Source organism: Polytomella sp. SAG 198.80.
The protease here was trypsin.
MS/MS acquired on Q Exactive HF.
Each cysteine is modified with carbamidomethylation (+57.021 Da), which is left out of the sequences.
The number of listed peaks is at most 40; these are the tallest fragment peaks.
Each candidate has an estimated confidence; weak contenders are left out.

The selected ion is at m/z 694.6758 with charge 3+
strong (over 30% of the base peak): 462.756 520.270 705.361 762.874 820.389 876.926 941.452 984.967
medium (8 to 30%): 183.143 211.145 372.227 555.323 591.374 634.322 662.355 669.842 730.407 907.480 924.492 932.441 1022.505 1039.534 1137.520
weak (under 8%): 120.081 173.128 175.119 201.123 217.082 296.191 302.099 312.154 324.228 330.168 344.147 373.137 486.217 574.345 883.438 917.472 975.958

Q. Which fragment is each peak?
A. 175.119 = y1 +R, 591.374 = y4 +LFR, 296.191 = y4^2, 462.756 = y7^2 +FAD, 1039.534 = y8 +D, 520.270 = y8^2, 634.322 = y10^2 +ID, 669.842 = y11^2 +A, 705.361 = y12^2 +A, 762.874 = y13^2 +D, 820.389 = y14^2 +D, 876.926 = y15^2 +L, 941.452 = y16^2 +E, 984.967 = y17^2 +S, 201.123 = b2 +IS, 330.168 = b3 +E, 574.345 = y4-NH3, 907.480 = y7-NH3, 1022.505 = y8-NH3, 932.441 = y16-H2O^2, 975.958 = y17-H2O^2, 312.154 = b3-H2O, 173.128 = a2, 217.082 = SE internal, 302.099 = DDA internal, 344.147 = LDD internal, 373.137 = DDAA internal, 120.081 = F immonium

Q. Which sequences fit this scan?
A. ISELDDAAIDDFADLFRR, high

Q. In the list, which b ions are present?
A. b2 and b3.

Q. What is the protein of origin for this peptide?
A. Uncharacterized protein (PPAR00522_LOCUS17100, A0A7S0YMV7, Polytomella parva), residues 471 to 488.

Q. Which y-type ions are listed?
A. y1, y4, y7, y8, y10, y11, y12, y13, y14, y15, y16 and y17.

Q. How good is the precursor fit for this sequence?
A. The deviation from the calculated m/z of 694.6761 is -0.5 ppm.